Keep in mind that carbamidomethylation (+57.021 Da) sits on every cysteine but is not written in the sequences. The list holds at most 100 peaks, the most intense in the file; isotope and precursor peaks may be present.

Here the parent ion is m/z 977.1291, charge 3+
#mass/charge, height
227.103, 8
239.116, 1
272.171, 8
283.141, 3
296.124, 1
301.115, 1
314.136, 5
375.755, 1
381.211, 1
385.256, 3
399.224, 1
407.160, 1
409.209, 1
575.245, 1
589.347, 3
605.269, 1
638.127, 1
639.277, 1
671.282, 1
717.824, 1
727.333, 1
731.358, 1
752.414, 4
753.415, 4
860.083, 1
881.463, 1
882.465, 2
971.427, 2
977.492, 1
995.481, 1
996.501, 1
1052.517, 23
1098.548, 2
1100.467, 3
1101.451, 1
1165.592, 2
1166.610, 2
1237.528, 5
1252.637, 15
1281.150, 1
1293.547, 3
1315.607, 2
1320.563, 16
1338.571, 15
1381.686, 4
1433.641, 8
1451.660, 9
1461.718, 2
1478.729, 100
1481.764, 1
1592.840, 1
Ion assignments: 272.17 y2 +PR, 385.26 y3 +L, 589.35 y5 +GF, 752.41 y6 +Y, 881.46 y7 +E, 1052.52 y9 +GN, 1165.59 y10 +L, 1252.64 y11 +S, 1381.69 y12 +E, 1478.73 y13 +P, 971.43 b9, 1100.47 b10 +E, 1237.53 b11 +H, 1338.57 b12 +T, 1451.66 b13 +I, 1461.72 y13-17, 731.36 y13-17^2, 283.14 b3-18, 1320.56 b12-18, 1433.64 b13-18, 717.82 b13-17^2, 227.10 internal PE, 239.12 internal HT, 296.12 internal PES-18, 301.12 internal QGD, 314.14 internal PES, 407.16 internal NEY
Best hit: ATQGDFDHVEHTIPESLGNEYGFLPR
How sure: confident
Not ruled out: none in contention
PTMs: none; Theoretical neutral mass: 2928.3678 Da; Precursor error: -0.8 ppm; Share of listed intensity explained: 89%; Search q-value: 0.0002; Organism: Nitrososphaera viennensis

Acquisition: Species: Nitrososphaera viennensis EN76. Recorded for this sample: strain: EN76; material: cells; treatment: copper limitation (TETA chelator); time: 13 days; extract: TRIzol protein extract. Peptides were generated by digestion with trypsin. Instrument for these spectra: Q Exactive Plus. The software merged each recognised isotope cluster into one peak at charge 1.